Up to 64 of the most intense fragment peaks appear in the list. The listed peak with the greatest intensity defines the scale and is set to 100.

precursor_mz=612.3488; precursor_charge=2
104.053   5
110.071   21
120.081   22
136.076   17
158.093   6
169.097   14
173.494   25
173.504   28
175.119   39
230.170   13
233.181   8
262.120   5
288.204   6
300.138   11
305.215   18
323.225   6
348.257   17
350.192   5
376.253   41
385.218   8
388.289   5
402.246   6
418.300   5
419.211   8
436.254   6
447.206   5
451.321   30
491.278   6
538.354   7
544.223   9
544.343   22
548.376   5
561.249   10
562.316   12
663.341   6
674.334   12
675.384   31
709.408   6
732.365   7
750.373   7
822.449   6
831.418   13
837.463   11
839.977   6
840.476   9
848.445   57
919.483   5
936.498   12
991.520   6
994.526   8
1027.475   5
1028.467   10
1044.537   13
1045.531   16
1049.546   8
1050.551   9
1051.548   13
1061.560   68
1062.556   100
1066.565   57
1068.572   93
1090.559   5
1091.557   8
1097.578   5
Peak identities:
- 175.119: y(1) +R
- 288.204: y(2) +I
- 402.246: y(3) +N
- 848.445: y(7)
- 376.253: b(1) +[+304.2071]-A
- 544.343: b(3) +PA
- 675.384: b(4) +M
- 822.449: b(5) +F
- 936.498: b(6) +N
- 158.093: y(1)-NH3
- 385.218: y(3)-NH3
- 831.418: y(7)-NH3
- 348.257: a(1)
- 300.138: int. PAM
- 447.206: int. PAMF
- 561.249: int. PAMFN
- 674.334: int. PAMFNI
- 104.053: immonium M
- 120.081: immonium F
- 305.215: cleaved tag
Match: [+304.2071]-APAMFNIR (prob. 0.99)
Formula: C49[13C]7H91N13[15N]2O13S | Calculated monoisotopic mass: 1222.6817 Da | Error: +1.1 ppm | Intensity explained: 33% | Measured neutral mass: 1222.683 Da | Order taken from the database: P2-A3

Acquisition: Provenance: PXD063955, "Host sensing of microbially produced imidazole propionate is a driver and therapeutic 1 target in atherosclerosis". Species of origin: Mus musculus. The sample was digested using trypsin. MS2 spectra: HCD, acquired on Orbitrap Fusion.